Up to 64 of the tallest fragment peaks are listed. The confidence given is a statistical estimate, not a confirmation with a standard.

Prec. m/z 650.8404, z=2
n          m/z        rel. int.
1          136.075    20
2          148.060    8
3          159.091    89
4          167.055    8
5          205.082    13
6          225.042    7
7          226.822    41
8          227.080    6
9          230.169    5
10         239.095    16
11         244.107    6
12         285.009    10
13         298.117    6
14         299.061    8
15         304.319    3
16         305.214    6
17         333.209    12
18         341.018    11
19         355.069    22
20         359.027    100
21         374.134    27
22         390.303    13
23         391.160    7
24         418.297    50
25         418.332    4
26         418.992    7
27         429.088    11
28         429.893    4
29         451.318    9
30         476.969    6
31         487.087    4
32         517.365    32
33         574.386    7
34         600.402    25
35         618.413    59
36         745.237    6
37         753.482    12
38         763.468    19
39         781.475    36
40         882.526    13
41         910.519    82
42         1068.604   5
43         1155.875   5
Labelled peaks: 148.060 (y1) | 205.082 (y2) | 391.160 (y3) | 418.297 (b1) | 517.365 (b2) | 618.413 (b3) | 781.475 (b4) | 910.519 (b5) | 600.402 (b3-H2O) | 763.468 (b4-H2O) | 390.303 (a1) | 753.482 (a4) | 882.526 (a5) | 244.107 (internal WG) | 136.075 (Imm-Y) | 159.091 (Imm-W) | 305.214 (tag ion)
Interpretation: (+304.21)-IVTYEWGE
Assignment confidence: near certain
Molecular formula: C55[13C]7H90N10[15N]2O18
Error: -0.7 ppm
Bond coverage: 7 of 7
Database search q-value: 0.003
Order not shown by the fragments: none

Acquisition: Protein cleavage by trypsin. Analysis was carried out on Orbitrap Fusion Lumos.